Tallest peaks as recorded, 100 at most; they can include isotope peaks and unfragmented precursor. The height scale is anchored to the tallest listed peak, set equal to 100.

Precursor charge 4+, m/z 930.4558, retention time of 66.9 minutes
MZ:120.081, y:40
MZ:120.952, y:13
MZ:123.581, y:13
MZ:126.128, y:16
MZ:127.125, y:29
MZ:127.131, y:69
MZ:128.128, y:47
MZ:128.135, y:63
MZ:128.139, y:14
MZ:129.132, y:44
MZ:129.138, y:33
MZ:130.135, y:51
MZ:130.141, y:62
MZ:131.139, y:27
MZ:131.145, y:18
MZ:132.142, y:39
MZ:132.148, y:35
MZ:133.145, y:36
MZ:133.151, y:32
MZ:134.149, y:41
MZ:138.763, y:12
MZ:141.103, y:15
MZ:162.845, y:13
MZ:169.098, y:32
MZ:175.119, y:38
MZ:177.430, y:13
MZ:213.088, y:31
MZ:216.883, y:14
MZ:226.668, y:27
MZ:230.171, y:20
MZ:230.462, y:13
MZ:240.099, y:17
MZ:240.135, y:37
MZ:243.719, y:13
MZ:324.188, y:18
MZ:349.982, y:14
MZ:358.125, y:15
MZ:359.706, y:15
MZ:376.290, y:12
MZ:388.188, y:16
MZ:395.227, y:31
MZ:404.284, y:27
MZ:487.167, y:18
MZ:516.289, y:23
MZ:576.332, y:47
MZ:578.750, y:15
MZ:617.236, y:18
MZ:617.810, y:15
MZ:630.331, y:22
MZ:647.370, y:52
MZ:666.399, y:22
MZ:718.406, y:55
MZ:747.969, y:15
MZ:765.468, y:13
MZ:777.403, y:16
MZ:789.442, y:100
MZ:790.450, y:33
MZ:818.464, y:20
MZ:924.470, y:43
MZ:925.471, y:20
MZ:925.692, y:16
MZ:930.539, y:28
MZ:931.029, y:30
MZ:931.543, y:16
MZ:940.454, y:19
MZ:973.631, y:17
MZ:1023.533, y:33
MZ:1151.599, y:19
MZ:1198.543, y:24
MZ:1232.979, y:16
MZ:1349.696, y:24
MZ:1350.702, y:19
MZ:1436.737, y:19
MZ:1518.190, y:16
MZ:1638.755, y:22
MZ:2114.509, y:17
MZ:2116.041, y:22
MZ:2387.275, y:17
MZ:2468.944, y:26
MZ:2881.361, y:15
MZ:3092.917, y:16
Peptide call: [TMTpro]-AEAAAAPAAASGPNQM[Oxidation]SFTFASPTQVFFNGANVR
Confidence: 90%
Modifications: a TMTpro tag on the N-terminus and oxidation on M16
Elemental formula: C158[13C]7H249N43[15N]2O51S
Theoretical neutral mass: 3717.8170 Da
Bond coverage: 13 of 33
Protein: ATP synthase F(1) complex subunit delta, mitochondrial (ATP5F1D, P30049)
Residues: 23-56
Protein's organism: Homo sapiens
Order not fixed by the main ion series: A1-A3, P7-A21, P23-T24, G30-V33
Assigned peaks:
- y1, 175.12
- y5, 516.29
- y6, 630.33
- y7, 777.40
- y8, 924.47
- y9, 1023.53
- y10, 1151.60
- y12, 1349.70
- y13, 1436.74
- b3, 576.33
- b4, 647.37
- b5, 718.41
- b6, 789.44
- internal AP-CO, 141.10
- internal AP, 169.10
- internal AAP, 240.14
- imm(F), 120.08
- reporter, 126.13
- reporter, 127.13
- reporter, 127.13
- reporter, 128.13
- reporter, 128.14
- reporter, 128.14
- reporter, 129.13
- reporter, 129.14
- reporter, 130.14
- reporter, 130.14
- reporter, 131.14
- reporter, 131.15
- reporter, 132.14
- reporter, 132.15
- reporter, 133.15
- reporter, 133.15
- reporter, 134.15
- b6 13C, 790.45
- y8 13C, 925.47
- y12 13C, 1350.70

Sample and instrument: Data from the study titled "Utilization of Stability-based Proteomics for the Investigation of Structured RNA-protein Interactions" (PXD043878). Organism of origin: Homo sapiens. For digestion, trypsin was used. Precursors were fragmented using HCD; instrument: Orbitrap Exploris 480.